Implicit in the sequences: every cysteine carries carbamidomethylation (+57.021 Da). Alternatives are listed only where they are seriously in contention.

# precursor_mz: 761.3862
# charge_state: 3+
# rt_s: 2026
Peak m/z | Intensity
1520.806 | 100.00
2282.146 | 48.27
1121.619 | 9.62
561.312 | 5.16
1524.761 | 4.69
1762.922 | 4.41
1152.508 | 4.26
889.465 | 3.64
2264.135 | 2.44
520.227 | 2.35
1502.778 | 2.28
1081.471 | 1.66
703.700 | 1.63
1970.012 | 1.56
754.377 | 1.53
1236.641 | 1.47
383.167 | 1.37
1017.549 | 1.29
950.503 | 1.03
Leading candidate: SSHAHPTYAEAIKEAALDATAK (prob. 0.90)
Precursor mass error: +1.3 ppm | Explained intensity: 34% | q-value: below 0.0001 | Protein: Dihydrolipoyl dehydrogenase (lpdA, A0A3M7TIV1) | Organism: Chryseobacterium nematophagum | Measured neutral mass: 2281.137 Da
Explained peaks: 889.465: y9 | 1762.922: y17 | 950.503: y18^2 | 383.167: b4 | 520.227: b5 | 1081.471: b10 | 1152.508: b11 | 2282.146: prec

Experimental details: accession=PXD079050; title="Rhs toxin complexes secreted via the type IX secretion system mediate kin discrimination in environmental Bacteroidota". Material from Chryseobacterium nematophagum was analysed. Digestion protease: trypsin. Measured on timsTOF HT.